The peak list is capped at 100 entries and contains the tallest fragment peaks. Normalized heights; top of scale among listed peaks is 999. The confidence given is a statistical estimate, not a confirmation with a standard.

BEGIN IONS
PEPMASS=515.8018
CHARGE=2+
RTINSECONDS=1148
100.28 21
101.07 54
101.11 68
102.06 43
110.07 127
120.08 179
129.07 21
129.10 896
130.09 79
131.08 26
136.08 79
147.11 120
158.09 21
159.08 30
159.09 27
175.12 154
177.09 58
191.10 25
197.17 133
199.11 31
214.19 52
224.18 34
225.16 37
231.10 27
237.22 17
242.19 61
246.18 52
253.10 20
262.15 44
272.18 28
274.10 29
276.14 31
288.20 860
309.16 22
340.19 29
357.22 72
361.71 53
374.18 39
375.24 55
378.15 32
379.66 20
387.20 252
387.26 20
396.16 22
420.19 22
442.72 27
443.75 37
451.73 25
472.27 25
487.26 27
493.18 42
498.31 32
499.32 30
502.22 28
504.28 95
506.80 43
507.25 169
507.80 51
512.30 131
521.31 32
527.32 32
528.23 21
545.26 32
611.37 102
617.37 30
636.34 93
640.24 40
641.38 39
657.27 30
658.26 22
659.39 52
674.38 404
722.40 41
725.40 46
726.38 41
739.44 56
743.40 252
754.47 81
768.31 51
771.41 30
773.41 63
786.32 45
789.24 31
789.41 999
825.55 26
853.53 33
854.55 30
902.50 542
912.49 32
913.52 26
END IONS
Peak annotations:
ion	m/z
y(1)	175.12
y(2)	288.20
y(4)	504.28
y(5)	617.37
y(6)	674.38
y(7)	789.41
y(8)	902.50
b(2)	242.19
b(3)	357.22
b(5)	527.32
b(7)	743.40
y(1)-NH3	158.09
y(4)-NH3	487.26
y(7)-H2O	771.41
b(2)-H2O	224.18
b(2)-NH3	225.16
b(3)-NH3	340.19
b(4)-NH3^2	199.11
b(7)-H2O	725.40
b(7)-NH3	726.38
a(1)	101.11
a(2)	214.19
a(5)	499.32
parent-H2O^2	506.80
Call: KIDGITDLR
Confidence in the match: confident
Other possibilities: n/a
PTMs: none
Chemical formula: C44H79N13O15
Monoisotopic mass: 1029.5819 Da
Precursor error: +7.0 ppm
Matched intensity: 48%
Residues whose order the peaks leave open: T6-D7

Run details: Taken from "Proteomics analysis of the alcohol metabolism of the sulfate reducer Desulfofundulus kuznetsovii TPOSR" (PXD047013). The sample analysed here came from Desulfofundulus sp. TPOSR. Conditions of this sample: strain: TPOSR (DSM 110707); genome: GCF_011393055.1; material: cells; treatment: lactate (20 mM) as electron donor; time: mid-exponential phase. Digestion enzyme: trypsin. Run on Orbitrap Exploris 480, fragmented with HCD.